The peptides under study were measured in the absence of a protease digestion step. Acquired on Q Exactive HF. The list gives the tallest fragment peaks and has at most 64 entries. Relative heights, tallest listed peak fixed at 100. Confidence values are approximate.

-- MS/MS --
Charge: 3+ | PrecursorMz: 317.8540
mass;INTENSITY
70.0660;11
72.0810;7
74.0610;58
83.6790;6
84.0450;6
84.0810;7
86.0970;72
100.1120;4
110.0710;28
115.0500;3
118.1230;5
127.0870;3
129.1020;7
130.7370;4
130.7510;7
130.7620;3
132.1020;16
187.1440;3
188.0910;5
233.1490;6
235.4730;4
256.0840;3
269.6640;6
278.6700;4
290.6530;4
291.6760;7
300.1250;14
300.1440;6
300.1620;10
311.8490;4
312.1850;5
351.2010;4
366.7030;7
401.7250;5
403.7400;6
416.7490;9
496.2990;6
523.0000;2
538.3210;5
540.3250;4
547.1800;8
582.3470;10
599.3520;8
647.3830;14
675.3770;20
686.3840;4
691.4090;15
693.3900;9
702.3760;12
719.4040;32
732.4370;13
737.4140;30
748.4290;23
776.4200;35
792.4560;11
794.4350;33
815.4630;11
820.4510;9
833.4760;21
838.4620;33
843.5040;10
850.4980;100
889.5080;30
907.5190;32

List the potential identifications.
TPRARHTL (prob. 0.95)

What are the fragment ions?
132.10 [y1 +L] | 233.15 [y2 +T] | 850.50 [y7] | 582.35 [b5] | 291.68 [b5++] | 719.40 [b6 +H] | 820.45 [b7 +T] | 833.48 [y7-NH3] | 416.75 [y7-H2O++] | 702.38 [b6-NH3] | 351.20 [b6-H2O++] | 401.73 [b7-H2O++] | 74.06 [a1] | 691.41 [a6] | 792.46 [a7] | 311.85 [parent-H2O+++] | 70.07 [imm. P] | 86.10 [imm. L/I] | 110.07 [imm. H]

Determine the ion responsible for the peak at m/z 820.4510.
The ion at m/z 820.4510 is b7, corresponding to the first 7 residues (TPRARHT), charge 1+.